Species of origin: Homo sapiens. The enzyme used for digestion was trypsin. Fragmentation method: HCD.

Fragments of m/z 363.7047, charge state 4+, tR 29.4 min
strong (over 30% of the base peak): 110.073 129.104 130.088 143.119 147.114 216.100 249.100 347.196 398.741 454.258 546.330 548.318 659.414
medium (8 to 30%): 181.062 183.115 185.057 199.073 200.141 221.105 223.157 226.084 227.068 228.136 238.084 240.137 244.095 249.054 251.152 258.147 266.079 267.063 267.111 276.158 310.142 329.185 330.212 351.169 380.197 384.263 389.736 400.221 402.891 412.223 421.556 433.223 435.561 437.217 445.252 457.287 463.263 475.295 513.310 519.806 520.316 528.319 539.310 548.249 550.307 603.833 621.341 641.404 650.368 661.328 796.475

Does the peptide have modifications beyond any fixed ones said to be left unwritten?
No modifications to list.

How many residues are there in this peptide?
13 residues in total.

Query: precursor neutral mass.
Neutral mass = 4 × (m/z − 1.00728) = 1450.790 Da.

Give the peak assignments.
147.114 [y1 +K], 276.158 [y2 +E], 347.196 [y3 +A], 475.295 [y4 +K], 546.330 [y5 +A], 659.414 [y6 +L], 330.212 [y6^2+], 796.475 [y7 +H], 398.741 [y7^2+], 463.263 [y8^2+ +E], 519.806 [y9^2+ +L], 548.318 [y10^2+ +G], 228.136 [b2 +IN], 129.104 [y1-H2O], 130.088 [y1-NH3], 258.147 [y2-H2O], 528.319 [y5-H2O], 641.404 [y6-H2O], 389.736 [y7-H2O^2+], 454.258 [y8-H2O^2+], 539.310 [y10-H2O^2+], 603.833 [y11-H2O^2+], 200.141 [a2], 329.185 [a3], 216.100 [NE-CO internal], 223.157 [HL-CO internal], 226.084 [NE-H2O internal], 244.095 [NE internal], 249.100 [EH-H2O internal], 251.152 [HL internal], 267.111 [EH internal], 380.197 [LEH internal], 384.263 [LAKA internal], 400.221 [AKAE internal], 437.217 [GLEH internal], 110.073 [H immonium]

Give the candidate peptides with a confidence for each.
1. INEGLEHLAKAEK, 0.99